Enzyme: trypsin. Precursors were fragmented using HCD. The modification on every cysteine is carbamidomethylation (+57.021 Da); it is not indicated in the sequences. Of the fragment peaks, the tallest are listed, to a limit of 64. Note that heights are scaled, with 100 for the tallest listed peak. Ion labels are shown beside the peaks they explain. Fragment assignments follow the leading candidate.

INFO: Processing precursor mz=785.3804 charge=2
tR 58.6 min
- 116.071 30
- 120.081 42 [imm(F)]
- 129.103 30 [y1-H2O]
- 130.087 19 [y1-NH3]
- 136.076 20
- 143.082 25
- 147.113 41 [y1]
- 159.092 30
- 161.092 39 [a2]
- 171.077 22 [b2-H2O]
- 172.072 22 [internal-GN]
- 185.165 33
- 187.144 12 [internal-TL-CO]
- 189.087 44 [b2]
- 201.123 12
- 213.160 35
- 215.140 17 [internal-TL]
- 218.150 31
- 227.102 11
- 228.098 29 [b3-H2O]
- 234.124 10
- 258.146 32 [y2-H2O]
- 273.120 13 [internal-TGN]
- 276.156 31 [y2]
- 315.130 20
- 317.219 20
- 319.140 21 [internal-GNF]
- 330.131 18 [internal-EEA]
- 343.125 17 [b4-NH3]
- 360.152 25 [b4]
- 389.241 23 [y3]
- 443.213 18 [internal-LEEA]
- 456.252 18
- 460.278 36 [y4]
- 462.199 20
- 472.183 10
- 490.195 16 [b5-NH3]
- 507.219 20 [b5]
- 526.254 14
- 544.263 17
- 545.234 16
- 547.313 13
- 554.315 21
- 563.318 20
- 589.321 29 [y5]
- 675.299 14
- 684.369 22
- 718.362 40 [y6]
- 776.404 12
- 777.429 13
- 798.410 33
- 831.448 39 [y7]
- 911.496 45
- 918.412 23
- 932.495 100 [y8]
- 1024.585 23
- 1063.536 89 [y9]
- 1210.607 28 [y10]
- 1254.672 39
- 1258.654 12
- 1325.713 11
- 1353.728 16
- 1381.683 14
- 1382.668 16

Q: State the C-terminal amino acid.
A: Residue: lysine (K).

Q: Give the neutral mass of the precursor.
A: Multiplying (m/z − 1.00728) by 2 gives a neutral mass of 1568.746 Da.

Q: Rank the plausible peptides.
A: STGNFMTLEEAIEK
Match probability: 99%

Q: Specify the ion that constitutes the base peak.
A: Ion y8 is the peak at m/z 932.495: the last 8 residues (TLEEAIEK), charge 1+.